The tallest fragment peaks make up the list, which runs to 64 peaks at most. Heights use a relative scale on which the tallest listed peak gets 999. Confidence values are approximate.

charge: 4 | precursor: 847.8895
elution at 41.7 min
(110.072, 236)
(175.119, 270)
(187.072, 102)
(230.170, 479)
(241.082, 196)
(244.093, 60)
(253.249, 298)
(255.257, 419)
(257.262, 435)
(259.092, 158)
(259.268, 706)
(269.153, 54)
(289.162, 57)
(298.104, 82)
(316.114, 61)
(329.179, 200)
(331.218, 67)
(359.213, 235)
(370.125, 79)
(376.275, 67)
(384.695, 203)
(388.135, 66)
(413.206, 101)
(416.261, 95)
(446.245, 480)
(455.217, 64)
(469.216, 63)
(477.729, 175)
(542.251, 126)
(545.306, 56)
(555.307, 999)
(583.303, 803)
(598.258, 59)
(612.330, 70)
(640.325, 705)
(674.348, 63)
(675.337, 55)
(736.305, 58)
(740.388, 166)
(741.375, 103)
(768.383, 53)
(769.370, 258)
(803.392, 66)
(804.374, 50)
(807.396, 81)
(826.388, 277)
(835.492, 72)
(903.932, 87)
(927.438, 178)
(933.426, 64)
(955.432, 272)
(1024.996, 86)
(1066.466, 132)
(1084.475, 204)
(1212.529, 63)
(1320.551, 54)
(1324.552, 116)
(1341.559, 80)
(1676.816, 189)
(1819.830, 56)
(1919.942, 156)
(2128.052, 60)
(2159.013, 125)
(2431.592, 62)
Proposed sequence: [TMT6plex]-ESHGQGEEEEELEK[TMT6plex]EEEEEEEIQR [0.90]
Modified residues: a TMT 6/10/11-plex tag on the N-terminus and a TMT 6/10/11-plex tag on K14
Molecular formula: C133[13C]8H220N34[15N]2O60
Calculated mass: 3387.5480 Da
Matched intensity: 60%
Bond coverage: 15 of 23
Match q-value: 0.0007
Peak identities:
(110.072, 236) = H immonium
(175.119, 270) = y1
(187.072, 102) = int(GE)
(230.170, 479) = intact tag
(241.082, 196) = int(EE-H2O)
(244.093, 60) = ?
(253.249, 298) = ?
(255.257, 419) = ?
(257.262, 435) = ?
(259.092, 158) = int(EE)
(259.268, 706) = ?
(269.153, 54) = ?
(289.162, 57) = ?
(298.104, 82) = int(GEE-H2O)
(316.114, 61) = int(GEE)
(329.179, 200) = ?
(331.218, 67) = a1
(359.213, 235) = b1
(370.125, 79) = int(EEE-H2O)
(376.275, 67) = ?
(384.695, 203) = b5++
(388.135, 66) = int(EEE)
(413.206, 101) = b6++
(416.261, 95) = y3
(446.245, 480) = b2
(455.217, 64) = ?
(469.216, 63) = b7-NH3++
(477.729, 175) = b7++
(542.251, 126) = b8++
(545.306, 56) = y4
(555.307, 999) = a3
(583.303, 803) = b3
(598.258, 59) = b9-NH3++
(612.330, 70) = a4
(640.325, 705) = b4
(674.348, 63) = y5
(675.337, 55) = ?
(736.305, 58) = ?
(740.388, 166) = a5
(741.375, 103) = ?
(768.383, 53) = b5
(769.370, 258) = ?
(803.392, 66) = y6
(804.374, 50) = ?
(807.396, 81) = b6-H2O
(826.388, 277) = ?
(835.492, 72) = ?
(903.932, 87) = ?
(927.438, 178) = ?
(933.426, 64) = ?
(955.432, 272) = ?
(1024.996, 86) = ?
(1066.466, 132) = b8-NH3
(1084.475, 204) = ?
(1212.529, 63) = b9
(1320.551, 54) = ?
(1324.552, 116) = b10-NH3
(1341.559, 80) = ?
(1676.816, 189) = y11
(1819.830, 56) = ?
(1919.942, 156) = ?
(2128.052, 60) = ?
(2159.013, 125) = y15-H2O
(2431.592, 62) = ?

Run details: The sample was obtained from Lathyrus oleraceus subsp. oleraceus. The peptides result from digestion with trypsin. Mass spectrometer used: Q Exactive.